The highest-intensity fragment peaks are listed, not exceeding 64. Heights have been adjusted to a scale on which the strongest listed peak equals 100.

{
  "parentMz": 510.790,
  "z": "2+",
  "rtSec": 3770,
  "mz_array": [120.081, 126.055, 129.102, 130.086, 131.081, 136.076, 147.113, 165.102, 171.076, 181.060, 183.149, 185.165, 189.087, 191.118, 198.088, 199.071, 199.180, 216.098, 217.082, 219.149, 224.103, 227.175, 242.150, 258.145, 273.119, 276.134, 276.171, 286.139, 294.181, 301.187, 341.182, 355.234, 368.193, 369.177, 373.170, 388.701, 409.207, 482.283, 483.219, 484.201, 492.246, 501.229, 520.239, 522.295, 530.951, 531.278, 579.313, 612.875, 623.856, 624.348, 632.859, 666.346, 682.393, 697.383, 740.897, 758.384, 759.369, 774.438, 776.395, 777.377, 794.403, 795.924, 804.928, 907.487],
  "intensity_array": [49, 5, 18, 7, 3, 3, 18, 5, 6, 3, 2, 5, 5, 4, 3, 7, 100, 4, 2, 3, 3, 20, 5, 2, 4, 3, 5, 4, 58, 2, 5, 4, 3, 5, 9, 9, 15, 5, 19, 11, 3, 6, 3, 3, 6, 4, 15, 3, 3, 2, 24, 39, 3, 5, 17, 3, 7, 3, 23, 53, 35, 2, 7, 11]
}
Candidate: LIQSGLDFK (0.99)
Mods: none; Calculated monoisotopic mass: 1019.5651 Da; Intensity explained: 71%; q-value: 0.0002; Precursor neutral mass: 1019.565 Da; Residues whose order the peaks leave open: none
Peaks accounted for: 199.180 = a2, 294.181 = y2, 777.377 = y7-17, 120.081 = immonium F, 666.346 = y6, 794.403 = y7, 776.395 = y7-18, 227.175 = b2, 147.113 = y1, 129.102 = y1-18, 579.313 = y5, 409.207 = y3, 907.487 = y8, 388.701 = y7-18^2, 373.170 = internal SGLD, 130.086 = y1-17, 242.150 = internal IQ, 276.171 = y2-18, 286.139 = internal GLD, 216.098 = internal QS, 355.234 = b3, 273.119 = internal QSG, 522.295 = y4, 198.088 = internal QS-18, 258.145 = internal SGL

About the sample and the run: Enzyme used for proteolysis: trypsin. The peptide ions were fragmented by HCD; the mass spectrometer was Orbitrap Exploris 480.